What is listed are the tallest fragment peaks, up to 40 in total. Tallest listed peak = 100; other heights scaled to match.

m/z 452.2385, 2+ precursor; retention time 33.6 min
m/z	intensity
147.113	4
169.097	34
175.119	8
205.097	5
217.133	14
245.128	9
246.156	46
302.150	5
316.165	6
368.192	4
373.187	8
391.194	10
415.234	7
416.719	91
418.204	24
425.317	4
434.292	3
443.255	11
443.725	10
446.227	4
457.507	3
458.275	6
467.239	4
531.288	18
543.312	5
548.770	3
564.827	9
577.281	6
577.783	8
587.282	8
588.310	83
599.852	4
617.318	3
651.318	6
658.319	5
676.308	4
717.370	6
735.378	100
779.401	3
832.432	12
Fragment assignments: 175.119: y1, 246.156: y2, 418.204: y4, 531.288: y5, 588.310: y6, 735.378: y7, 368.192: y7++, 832.432: y8, 416.719: y8++, 169.097: b2, 316.165: b3, 373.187: b4, 658.319: b7, 717.370: y7-H2O, 443.725: prec-NH3++, 205.097: int FG, 217.133: int PF-CO, 245.128: int PF, 302.150: int PFG, 415.234: int PFGL, 587.282: int PFGLGD
Top hit: APFGLGDAR (prob. 99%)
Formula: C40H62N12O12
Share of listed intensity explained: 83%
Cleavages seen: 7 of 8
Source protein: Coatomer subunit delta (TGME49_221522, S8F7Y2)
Neutral mass: 902.462 Da

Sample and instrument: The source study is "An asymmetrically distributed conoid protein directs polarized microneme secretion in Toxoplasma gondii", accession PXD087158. The biological source of the sample is Toxoplasma gondii ME49. Experimental condition: extract: streptavidin enrichment of biotinylated proteins, in-gel tryptic digest. Peptides were produced with trypsin as the protease.